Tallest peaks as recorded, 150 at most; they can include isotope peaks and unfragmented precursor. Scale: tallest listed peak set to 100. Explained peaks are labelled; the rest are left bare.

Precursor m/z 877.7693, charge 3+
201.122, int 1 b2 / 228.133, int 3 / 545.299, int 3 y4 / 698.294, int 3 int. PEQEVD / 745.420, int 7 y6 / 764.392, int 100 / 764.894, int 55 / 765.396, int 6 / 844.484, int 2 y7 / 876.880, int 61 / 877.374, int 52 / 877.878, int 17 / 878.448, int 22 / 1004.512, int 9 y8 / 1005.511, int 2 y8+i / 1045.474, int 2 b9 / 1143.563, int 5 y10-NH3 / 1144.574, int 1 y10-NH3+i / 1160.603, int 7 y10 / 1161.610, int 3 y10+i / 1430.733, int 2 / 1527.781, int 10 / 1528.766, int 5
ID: TVFPEQEVDPETVGVC[Carbamidomethyl]VSIIQER [0.90]
Modified residues: carbamidomethylation on C16
Molecular formula: C114H183N29O40S
Monoisotopic mass: 2630.2898 Da
Intensity explained: 12%
Backbone bonds with an ion: 7 of 22
Protein match: Transcriptional regulator, ArsR family (PP_2484, Q88K09)
Protein positions: 29-51
Taxon: Pseudomonas putida
Order not shown by the fragments: T1-V2, F3-D9, P10-V13, G14-V15, S18-I19, I20-R23

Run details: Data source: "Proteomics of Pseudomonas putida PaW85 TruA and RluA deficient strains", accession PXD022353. Species sampled: Pseudomonas putida KT2440. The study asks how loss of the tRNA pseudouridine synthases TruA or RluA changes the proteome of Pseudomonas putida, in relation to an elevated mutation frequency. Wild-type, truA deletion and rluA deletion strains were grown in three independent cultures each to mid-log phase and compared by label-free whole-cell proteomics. Sample conditions: strain: PaW85 (KT2440 isogenic); material: whole cells; genotype: truA deletion; medium: M9 glucose + casamino acids; time: mid-log phase. Digestion of the proteins employed trypsin. Spectra were acquired on LTQ Orbitrap XL.